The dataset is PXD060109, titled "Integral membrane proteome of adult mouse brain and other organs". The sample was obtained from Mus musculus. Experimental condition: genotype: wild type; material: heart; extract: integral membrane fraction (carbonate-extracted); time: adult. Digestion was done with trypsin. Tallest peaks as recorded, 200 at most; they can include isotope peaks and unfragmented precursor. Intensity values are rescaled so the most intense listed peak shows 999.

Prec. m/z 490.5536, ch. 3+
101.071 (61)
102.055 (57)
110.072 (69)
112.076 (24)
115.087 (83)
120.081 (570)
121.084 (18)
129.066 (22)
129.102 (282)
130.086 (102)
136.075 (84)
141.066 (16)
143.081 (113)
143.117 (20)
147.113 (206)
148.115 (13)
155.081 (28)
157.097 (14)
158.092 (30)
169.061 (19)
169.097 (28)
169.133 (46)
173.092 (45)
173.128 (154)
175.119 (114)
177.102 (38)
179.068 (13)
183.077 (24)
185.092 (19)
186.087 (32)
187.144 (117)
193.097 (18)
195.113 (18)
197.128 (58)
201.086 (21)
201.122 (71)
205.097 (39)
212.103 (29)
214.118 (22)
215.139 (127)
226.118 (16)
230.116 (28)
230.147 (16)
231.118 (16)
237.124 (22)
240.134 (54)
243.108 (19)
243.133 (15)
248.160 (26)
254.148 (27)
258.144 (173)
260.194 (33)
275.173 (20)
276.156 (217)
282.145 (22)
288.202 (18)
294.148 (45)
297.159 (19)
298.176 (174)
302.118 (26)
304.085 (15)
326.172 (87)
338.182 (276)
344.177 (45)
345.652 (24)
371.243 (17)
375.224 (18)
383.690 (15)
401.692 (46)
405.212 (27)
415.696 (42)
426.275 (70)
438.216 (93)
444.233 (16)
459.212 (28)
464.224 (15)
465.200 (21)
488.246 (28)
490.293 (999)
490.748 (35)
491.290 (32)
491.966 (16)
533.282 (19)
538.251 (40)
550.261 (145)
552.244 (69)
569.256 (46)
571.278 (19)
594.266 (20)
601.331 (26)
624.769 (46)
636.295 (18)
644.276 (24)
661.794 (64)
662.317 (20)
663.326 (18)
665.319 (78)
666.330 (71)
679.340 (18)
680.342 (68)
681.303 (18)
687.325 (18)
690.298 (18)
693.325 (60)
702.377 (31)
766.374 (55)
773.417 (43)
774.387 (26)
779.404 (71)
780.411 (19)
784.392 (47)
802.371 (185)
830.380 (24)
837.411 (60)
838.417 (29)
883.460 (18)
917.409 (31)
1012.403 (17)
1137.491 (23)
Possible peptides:
- FGQGYSHGTC[+57.0215]VEK: 99%
Calculated mass: 1468.6405 Da
Error: -1.0 ppm
Share of listed intensity explained: 32%
Bonds covered: 10 of 12
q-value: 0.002
Protein: Saccharopine dehydrogenase-like oxidoreductase (Sccpdh, Q8R127)
Species: Mus musculus
Precursor neutral mass: 1468.639 Da
Cleavage: one end was not made by the enzyme
Peaks accounted for: 120.08 F immonium | 129.10 y1-H2O | 276.16 y2 | 147.11 y1 | 258.14 y2-H2O | 130.09 y1-NH3 | 136.08 Y immonium | 110.07 H immonium | 661.79 y12^2 | 101.07 Q immonium | 693.33 y6 | 102.06 E immonium | 624.77 y11-NH3^2 | 569.26 y10^2 | 415.70 y7^2 | 205.10 b2 | 177.10 a2 | 917.41 y8 | 459.21 y8^2 | 830.38 y7 | 1137.49 y10 | 243.11 GQG internal | 121.08 F immonium 13C | 636.30 y5 | 375.22 y3 | 148.12 y1 13C